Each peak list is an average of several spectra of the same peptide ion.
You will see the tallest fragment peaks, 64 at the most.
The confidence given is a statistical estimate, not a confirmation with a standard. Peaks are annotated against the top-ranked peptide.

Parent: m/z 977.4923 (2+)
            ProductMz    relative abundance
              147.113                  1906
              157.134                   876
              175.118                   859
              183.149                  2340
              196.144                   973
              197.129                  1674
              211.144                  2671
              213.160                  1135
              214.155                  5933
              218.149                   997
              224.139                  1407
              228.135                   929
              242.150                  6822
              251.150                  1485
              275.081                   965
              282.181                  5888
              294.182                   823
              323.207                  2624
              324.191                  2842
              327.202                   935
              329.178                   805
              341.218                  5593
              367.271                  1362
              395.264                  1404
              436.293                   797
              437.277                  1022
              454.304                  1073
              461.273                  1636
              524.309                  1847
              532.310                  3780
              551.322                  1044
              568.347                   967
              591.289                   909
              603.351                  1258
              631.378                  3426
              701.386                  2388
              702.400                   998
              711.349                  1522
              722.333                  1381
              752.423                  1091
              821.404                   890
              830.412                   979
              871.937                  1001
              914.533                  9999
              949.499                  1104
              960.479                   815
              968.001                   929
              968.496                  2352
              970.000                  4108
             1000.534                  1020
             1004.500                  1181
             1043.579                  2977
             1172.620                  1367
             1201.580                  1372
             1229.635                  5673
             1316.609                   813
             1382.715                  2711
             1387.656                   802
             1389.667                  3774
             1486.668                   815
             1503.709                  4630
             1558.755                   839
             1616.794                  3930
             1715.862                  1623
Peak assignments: 147.113 -> y1, 183.149 -> a2, 211.144 -> b2, 218.149 -> y2, 282.181 -> b3, 329.178 -> y3-NH3, 367.271 -> a4, 395.264 -> b4, 524.309 -> b5, 752.423 -> b7, 1004.500 -> b9
Best match: PLAIELDHDKVMN[Deamidated]MQAK (99%)
PTMs: deamidation on N13 | Molecular formula: C84H140N22O27S2 | Calculated mass: 1952.9700 Da | Intensity explained: 16% | From protein: Large ribosomal subunit protein bL25 (rplY, P68919) | Taxon: Escherichia coli | Residues whose order the peaks leave open: P1-L2, L6-D7, H8-D9, K10-Q15

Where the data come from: This one is from Escherichia coli. Fragmentation: HCD.